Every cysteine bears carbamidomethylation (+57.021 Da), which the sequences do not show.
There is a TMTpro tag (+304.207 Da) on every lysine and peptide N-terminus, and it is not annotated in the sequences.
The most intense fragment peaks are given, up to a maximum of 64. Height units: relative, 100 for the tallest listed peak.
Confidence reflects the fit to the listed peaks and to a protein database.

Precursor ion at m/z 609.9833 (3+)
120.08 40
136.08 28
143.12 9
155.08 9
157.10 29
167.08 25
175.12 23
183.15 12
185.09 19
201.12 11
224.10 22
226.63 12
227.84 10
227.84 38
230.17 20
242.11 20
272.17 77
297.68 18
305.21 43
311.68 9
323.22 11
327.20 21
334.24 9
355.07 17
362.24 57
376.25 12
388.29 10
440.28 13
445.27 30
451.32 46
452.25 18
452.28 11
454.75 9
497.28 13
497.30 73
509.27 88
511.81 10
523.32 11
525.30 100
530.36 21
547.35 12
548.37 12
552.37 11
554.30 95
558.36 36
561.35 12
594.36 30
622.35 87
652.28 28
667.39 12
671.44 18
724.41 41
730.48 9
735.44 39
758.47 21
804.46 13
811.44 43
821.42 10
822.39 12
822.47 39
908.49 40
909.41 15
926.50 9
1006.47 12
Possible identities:
- M[Oxidation]GLLSPSGIGGVS[Phospho]PR: firm, 99%
Precursor error: -0.3 ppm | Backbone bonds with an ion: 10 of 14 | Neutral mass: 1826.928 Da | Residues the ladder does not order: G8-I9, G10-S13
Interpreted peaks: int. GV at 157.10, int. SP-H2O at 167.08, y1 at 175.12, int. SP at 185.09, int. LS at 201.12, int. PSG-H2O at 224.10, int. PSG at 242.11, y2 at 272.17, whole tag at 305.21, int. IGGV at 327.20, b2-CH4SO at 445.27, b1 at 452.25, y10-H3PO4^2 at 454.75, y5-H3PO4 at 497.28, b2 at 509.27, y6-H3PO4 at 554.30, b3-CH4SO at 558.36, a3 at 594.36, b3 at 622.35, y6 at 652.28, y7-H3PO4 at 667.39, b4-CH4SO at 671.44, y8-H3PO4 at 724.41, b4 at 735.44, b5-CH4SO at 758.47, b5-H2O at 804.46, y9-H3PO4 at 811.44, y8 at 822.39, b5 at 822.47, y10-H3PO4 at 908.49, y9 at 909.41, y10 at 1006.47

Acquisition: The sample was taken from Homo sapiens. Sample details: method: TMTpro 18-plex, Orbitrap HCD MS2. The proteins were cleaved with trypsin. Fragmentation technique: HCD.